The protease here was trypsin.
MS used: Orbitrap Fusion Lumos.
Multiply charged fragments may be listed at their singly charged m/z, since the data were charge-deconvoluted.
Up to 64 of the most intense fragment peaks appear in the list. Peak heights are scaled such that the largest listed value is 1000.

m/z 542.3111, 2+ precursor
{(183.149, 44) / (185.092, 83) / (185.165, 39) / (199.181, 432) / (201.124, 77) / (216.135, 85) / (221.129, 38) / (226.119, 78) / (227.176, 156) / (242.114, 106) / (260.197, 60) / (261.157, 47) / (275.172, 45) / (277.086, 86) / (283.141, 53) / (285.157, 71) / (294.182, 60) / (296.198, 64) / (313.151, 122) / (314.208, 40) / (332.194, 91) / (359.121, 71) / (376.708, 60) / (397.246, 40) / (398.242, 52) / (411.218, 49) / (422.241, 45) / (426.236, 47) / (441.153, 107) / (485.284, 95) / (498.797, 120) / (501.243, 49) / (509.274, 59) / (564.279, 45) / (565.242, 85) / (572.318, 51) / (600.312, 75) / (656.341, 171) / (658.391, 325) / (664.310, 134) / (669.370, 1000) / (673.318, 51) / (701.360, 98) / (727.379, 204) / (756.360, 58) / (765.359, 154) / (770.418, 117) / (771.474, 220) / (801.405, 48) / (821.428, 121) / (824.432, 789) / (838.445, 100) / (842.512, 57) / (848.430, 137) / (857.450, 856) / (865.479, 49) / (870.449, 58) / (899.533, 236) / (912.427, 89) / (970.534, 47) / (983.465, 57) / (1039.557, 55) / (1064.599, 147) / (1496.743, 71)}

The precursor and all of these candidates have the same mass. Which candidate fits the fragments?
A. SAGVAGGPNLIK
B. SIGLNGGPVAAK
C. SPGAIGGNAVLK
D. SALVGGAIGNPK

SPGAIGGNAVLK, listed as C. Ion types: b and y; matched: 3 for A, 2 for B, 11 for C and 1 for D.

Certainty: 95%
Annotation:
- 260.197: y2+ +LK
- 658.391: y7+
- 771.474: y8+ +I
- 842.512: y9+ +A
- 899.533: y10+ +G
- 498.797: y11++ +P
- 185.092: b2+ +SP
- 242.114: b3+ +G
- 313.151: b4+ +A
- 426.236: b5+ +I
- 824.432: b10+
- 285.157: a4+
- 398.242: a5+
- 226.119: PGA internal